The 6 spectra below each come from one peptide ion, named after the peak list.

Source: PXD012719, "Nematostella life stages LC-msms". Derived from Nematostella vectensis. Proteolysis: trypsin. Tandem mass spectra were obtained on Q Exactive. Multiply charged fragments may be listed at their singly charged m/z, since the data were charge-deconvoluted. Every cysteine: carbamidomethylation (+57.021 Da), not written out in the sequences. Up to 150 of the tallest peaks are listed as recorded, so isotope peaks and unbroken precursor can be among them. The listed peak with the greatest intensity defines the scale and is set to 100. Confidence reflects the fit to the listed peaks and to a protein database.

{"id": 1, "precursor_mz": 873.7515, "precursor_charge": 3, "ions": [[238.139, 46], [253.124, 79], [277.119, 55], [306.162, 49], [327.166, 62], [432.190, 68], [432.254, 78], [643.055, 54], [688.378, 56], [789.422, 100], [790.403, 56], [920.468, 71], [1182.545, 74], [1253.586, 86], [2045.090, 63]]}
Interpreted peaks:
ion	m/z
y7	789.422
y11	1253.586
y4	432.254
y10	1182.545
y8	920.468
y6	688.378
b2	277.119
Best candidate: EFLVGEMIWNFADFMTQQGVTR, highly likely, 90%
Matched intensity: 52%

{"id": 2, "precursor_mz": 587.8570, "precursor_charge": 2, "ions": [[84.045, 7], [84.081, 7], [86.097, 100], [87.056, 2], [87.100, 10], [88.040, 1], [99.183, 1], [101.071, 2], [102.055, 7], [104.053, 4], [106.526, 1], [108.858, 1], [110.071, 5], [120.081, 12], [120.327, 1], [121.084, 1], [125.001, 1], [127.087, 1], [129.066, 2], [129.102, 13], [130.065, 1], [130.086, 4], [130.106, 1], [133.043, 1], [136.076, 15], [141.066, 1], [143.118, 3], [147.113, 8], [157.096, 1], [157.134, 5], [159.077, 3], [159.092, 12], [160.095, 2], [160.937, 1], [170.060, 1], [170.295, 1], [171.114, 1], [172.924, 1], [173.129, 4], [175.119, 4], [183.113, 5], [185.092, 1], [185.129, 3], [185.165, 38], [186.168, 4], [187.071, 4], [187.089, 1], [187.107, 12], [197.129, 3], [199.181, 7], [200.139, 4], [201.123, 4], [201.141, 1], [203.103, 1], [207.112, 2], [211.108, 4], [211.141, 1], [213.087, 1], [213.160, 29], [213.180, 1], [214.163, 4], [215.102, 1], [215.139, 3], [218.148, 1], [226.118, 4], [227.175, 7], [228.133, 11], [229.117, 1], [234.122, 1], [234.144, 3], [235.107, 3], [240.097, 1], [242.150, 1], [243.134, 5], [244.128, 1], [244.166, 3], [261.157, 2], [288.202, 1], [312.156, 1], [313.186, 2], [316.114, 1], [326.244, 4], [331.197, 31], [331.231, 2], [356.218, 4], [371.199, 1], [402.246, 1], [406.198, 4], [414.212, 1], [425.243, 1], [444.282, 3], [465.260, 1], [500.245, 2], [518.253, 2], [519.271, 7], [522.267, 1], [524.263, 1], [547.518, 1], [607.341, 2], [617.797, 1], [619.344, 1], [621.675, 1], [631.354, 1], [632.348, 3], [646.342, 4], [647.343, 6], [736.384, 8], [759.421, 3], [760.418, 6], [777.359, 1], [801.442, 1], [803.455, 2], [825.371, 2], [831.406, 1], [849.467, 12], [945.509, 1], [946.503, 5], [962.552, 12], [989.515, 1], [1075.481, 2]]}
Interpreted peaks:
ion	m/z
immonium L/I	86.097
a2	185.165
y3	331.197
b2	213.160
immonium Y	136.076
y1-H2O	129.102
y8	962.552
y7	849.467
immonium L/I M+1	87.100
y1	147.113
y6	736.384
immonium E-H2O	84.045
immonium E	102.055
int. IL	227.175
immonium K-NH3	84.081
int. IL-CO	199.181
int. LE	243.134
int. ILE	356.218
y1-NH3	130.086
a2 M+1	186.168
b2 M+1	214.163
int. LEY	406.198
b3	326.244
y4	444.282
y2	234.144
int. LE-CO	215.139
y3-H2O	313.186
y5	607.341
y1-H2O M+1	130.106
int. PS-CO	157.096
int. PS	185.092
y7++	425.243
Best candidate: IVILEYIPSK, almost certain, 99%
Matched intensity: 62%

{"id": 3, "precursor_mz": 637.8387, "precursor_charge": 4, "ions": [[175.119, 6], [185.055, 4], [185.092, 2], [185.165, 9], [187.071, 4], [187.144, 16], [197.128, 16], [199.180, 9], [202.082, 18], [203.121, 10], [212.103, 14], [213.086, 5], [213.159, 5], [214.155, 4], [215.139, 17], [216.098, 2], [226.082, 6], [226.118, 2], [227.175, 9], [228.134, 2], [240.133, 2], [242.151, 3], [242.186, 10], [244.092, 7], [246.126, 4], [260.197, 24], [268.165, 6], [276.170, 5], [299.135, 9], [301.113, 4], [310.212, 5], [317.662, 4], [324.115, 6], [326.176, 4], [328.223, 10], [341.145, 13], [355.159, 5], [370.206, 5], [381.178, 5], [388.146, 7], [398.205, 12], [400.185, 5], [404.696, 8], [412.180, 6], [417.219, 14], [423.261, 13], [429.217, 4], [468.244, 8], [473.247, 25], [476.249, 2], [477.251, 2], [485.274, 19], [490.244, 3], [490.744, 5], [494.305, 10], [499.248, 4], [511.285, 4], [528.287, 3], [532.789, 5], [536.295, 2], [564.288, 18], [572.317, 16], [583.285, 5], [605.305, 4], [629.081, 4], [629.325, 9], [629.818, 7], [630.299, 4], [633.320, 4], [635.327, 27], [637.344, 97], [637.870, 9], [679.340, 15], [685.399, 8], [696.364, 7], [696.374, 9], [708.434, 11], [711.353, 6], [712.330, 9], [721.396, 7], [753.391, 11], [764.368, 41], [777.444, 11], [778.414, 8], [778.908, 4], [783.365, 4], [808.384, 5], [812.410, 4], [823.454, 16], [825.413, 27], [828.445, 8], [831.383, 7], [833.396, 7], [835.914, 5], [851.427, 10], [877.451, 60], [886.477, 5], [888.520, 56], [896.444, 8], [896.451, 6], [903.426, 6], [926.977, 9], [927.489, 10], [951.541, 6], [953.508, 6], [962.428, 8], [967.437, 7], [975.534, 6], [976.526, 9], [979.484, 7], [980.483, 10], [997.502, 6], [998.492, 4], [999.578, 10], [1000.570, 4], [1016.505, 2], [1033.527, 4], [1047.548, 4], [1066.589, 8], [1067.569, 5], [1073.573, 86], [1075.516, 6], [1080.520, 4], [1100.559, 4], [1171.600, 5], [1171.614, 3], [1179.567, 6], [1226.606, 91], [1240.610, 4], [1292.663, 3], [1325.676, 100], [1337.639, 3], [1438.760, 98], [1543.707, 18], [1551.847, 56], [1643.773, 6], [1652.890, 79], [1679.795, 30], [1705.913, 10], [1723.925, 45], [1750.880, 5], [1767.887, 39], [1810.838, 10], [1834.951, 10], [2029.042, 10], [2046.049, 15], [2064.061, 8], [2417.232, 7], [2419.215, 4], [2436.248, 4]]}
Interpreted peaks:
ion	m/z
y11	1325.676
y12	1438.760
y10	1226.606
y14	1652.890
y13	1551.847
y15	1723.925
b7	825.413
y2	260.197
b4	485.274
int. TL	215.139
int. TL-CO	187.144
int. TL-H2O	197.128
y7	823.454
y18-H2O	2046.049
b6-NH3	679.340
int. NP	212.103
int. ENP	341.145
y3	423.261
y6	708.434
int. TLL	328.223
y16-H2O	1834.951
y4	494.305
b9-NH3	980.483
y15-H2O	1705.913
b2	242.186
y16++	926.977
int. LL-CO	199.180
int. LV-CO	185.165
int. LL	227.175
y9	1066.589
y18	2064.061
b8	896.444
b7-NH3++	404.696
b4-NH3	468.244
b6	696.364
y21-H2O	2417.232
b9-H2O	979.484
int. EN	244.092
b9	997.502
y8	951.541
int. PNEA	412.180
int. EN-H2O	226.082
b7-NH3	808.384
int. LV	213.159
b9-NH3++	490.744
int. TLL-H2O	310.212
y21+++	812.410
y10-NH3++	605.305
b9++	499.248
b9-H2O++	490.244
int. EN-CO	216.098
Best candidate: IKENPNEATLLVCDKDTLAYLK, almost certain, 99%
Matched intensity: 47%

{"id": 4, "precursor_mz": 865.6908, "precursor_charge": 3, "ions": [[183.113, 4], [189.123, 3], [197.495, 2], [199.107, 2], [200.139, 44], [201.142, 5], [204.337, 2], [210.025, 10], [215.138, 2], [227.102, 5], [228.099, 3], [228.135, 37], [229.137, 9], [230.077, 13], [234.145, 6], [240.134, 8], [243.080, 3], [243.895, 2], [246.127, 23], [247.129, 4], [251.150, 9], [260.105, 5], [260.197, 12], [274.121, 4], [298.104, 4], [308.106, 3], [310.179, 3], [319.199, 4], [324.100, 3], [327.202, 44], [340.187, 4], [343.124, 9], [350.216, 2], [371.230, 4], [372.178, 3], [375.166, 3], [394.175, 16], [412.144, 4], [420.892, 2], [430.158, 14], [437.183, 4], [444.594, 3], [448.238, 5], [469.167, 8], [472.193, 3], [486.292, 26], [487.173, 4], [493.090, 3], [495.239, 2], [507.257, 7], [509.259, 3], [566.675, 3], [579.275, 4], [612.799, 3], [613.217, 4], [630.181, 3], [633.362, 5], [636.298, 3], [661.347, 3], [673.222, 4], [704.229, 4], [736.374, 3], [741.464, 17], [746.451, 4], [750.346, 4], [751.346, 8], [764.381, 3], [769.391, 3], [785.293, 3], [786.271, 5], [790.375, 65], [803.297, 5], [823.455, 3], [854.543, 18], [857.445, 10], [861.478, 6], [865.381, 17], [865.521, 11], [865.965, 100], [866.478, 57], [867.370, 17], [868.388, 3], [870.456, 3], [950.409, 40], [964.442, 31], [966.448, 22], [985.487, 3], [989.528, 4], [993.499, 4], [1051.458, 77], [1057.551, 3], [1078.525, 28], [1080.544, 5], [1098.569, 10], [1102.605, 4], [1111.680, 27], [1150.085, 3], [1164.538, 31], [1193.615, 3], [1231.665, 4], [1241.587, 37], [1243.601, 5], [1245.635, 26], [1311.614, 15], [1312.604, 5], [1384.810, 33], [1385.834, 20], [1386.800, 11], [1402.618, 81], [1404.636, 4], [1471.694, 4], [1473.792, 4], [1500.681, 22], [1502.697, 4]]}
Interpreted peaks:
ion	m/z
y9	1051.458
y7	790.375
y2-H2O	200.139
y8	950.409
y10	1164.538
y11	1311.614
b4	430.158
b3	343.124
b5-H2O	469.167
b8	803.297
y2-H2O M+1	201.142
b8-NH3	786.271
y4	448.238
y3	319.199
b4-H2O	412.144
b7	704.229
b5	487.173
y5	579.275
int. ITC	375.166
b8-H2O	785.293
b6-NH3	630.181
Best candidate: (+42.01)-ADNSGCGVYSACFITCPNMETAK, almost certain, 99%
Matched intensity: 25%

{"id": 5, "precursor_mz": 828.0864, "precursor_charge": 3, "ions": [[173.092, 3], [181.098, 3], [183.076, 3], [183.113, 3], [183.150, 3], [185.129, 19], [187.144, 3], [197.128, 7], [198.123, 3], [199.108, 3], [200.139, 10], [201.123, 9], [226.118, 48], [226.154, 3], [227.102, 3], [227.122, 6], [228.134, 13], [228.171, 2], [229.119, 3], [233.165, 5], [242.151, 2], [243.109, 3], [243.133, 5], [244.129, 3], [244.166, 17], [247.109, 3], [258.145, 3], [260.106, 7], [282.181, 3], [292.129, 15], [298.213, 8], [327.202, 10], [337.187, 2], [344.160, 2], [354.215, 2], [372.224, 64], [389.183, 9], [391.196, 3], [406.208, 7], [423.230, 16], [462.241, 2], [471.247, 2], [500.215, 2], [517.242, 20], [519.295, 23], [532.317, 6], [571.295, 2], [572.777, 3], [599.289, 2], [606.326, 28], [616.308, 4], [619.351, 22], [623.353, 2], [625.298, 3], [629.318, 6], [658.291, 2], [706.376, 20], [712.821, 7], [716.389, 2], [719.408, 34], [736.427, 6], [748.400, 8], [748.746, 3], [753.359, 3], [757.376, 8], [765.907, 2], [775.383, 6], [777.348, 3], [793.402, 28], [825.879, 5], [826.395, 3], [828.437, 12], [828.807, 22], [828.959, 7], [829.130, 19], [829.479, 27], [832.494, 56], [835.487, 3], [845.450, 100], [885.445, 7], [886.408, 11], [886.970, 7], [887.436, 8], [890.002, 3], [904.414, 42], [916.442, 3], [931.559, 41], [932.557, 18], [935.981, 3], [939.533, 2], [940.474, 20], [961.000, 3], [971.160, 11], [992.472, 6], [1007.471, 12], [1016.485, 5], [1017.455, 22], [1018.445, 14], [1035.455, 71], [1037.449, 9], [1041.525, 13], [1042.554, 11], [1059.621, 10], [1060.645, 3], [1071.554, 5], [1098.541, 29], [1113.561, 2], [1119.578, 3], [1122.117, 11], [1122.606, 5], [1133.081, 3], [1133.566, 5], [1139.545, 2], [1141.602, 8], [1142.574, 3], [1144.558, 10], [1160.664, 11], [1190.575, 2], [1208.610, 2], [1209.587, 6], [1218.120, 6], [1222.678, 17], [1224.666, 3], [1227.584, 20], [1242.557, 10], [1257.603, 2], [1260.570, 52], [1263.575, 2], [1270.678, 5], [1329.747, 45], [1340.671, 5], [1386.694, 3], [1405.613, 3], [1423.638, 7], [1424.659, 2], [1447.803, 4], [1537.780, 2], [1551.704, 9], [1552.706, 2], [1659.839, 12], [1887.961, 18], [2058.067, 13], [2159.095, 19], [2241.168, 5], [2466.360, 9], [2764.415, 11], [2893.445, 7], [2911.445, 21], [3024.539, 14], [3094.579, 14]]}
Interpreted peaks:
ion	m/z
y14-H2O++	845.450
b9	1035.455
y3	372.224
y7	832.494
b11	1260.570
int. PQ	226.118
b8	904.414
y8	931.559
y6	719.408
y5	606.326
y4	519.295
b9-H2O	1017.455
int. PQYQ	517.242
y8 M+1	932.557
y10	1222.678
int. QY	292.129
b9-NH3	1018.445
int. QV	228.134
b8-H2O	886.408
b11-H2O	1242.557
int. QV-CO	200.139
y9	1059.621
b13	1551.704
int. PQY	389.183
int. LS	201.123
y19++	1141.602
b7-H2O	757.376
b12	1423.638
int. PQ M+1	227.122
b7	775.383
b14++	825.879
y12	1447.803
int. PQYQV	616.308
b12-H2O	1405.613
int. PQ-CO	198.123
int. YQV	391.196
y19-NH3++	1133.081
a2	173.092
b2-H2O	183.076
y2-NH3	258.145
int. VE	229.119
int. LS-H2O	183.113
b13 M+1	1552.706
y3-H2O	354.215
b6-H2O	658.291
Best candidate: EAGFDRVEMPQYQVLLSFPQK, almost certain, 99%
Matched intensity: 50%

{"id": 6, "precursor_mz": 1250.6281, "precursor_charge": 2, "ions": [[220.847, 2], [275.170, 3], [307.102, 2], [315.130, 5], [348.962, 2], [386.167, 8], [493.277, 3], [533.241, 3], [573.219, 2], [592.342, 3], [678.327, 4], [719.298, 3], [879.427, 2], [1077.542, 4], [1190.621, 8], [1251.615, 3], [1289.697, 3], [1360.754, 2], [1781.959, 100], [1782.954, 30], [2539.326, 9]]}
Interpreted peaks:
ion	m/z
y18	1781.959
y18 M+1	1782.954
b4	386.167
y12	1190.621
b3	315.130
y11	1077.542
y7	678.327
int. PPNLAV	592.342
y13	1289.697
b5	533.241
int. PPNLA	493.277
b7	719.298
y3	275.170
Best candidate: DAQAFGEPPNLAVLAQTVSAMNAGK, highly likely, 90%
Matched intensity: 88%